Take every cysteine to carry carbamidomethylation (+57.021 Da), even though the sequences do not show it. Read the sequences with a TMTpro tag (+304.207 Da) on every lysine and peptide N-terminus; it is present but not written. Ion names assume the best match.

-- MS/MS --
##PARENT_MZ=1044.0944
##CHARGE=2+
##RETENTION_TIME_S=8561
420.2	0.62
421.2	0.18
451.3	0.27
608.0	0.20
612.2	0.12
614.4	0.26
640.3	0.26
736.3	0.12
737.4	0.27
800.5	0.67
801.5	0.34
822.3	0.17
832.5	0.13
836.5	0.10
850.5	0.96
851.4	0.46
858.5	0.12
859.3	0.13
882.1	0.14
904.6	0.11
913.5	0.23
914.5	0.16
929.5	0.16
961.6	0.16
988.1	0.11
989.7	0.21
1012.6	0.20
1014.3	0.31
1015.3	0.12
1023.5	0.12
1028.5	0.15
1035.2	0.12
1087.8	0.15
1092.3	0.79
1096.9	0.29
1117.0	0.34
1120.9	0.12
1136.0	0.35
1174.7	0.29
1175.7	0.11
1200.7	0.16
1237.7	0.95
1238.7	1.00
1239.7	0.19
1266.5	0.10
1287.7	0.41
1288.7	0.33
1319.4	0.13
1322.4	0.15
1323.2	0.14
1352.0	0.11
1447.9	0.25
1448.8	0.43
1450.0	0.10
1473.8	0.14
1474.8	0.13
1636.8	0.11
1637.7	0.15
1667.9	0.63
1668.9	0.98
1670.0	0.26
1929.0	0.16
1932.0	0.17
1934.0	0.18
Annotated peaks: 451.3 y1 +K, 614.4 y2 +Y, 800.5 y3 +W, 913.5 y4 +I, 1012.6 y5 +V, 1237.7 y7 +PQ, 1447.9 y9 +PI, 1667.9 y11 +GY, 420.2 b1 +N(+0.98), 640.3 b3 +GY, 737.4 b4 +P, 850.5 b5 +I, 1174.7 b8 +PQV, 1287.7 b9 +I, 1473.8 b10 +W, 1636.8 b11 +Y, 832.5 b5-H2O, 929.5 b6-H2O, 612.2 a3, 1035.2 precursor-H2O++, 421.2 b1 isotope, 801.5 y3 isotope, 851.4 b5 isotope, 914.5 y4 isotope, 1175.7 b8 isotope, 1288.7 b9 isotope, 1474.8 b10 isotope
Proposed peptide: N(+0.98)GYPIPQVIWYK
ID confidence: high, 98%
Mods: deamidation on N1; Calculated mass: 2086.1748 Da; Error: -0.3 ppm; Share of listed intensity explained: 50%; Backbone bonds with an ion: 9 of 11; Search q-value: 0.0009; Protein match: Cell surface glycoprotein MUC18 (MCAM, P43121); Position in protein: 165-176; Precursor neutral mass: 2086.174 Da; Stretches of unproven order: G2-Y3, P6-Q7

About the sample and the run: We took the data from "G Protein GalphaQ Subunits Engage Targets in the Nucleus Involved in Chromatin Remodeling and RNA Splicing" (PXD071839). The sample was prepared from Homo sapiens. Proximity labeling screen to identify signaling partners of the G protein alpha subunit Galphaq in HEK293A cells using TurboID fused to wild-type or constitutively active (Q209L) Galphaq, with a plasma membrane-targeted TurboID-CaaX as a non-specific control, each in triplicate. Biotinylated proteins were captured by streptavidin and quantified by TMT10plex multiplexed LC-MS/MS. Recorded for this sample: strain: HEK293A; material: cells; extract: streptavidin pulldown of biotinylated proteins; multiplexed conditions: Galphaq(Q209L)-TurboID, Galphaq(wild type)-TurboID, TurboID-CaaX control. Digestion enzyme: trypsin. Precursors were fragmented using CID; instrument: Orbitrap Fusion. Expect fragment mass errors of up to 0.5 m/z.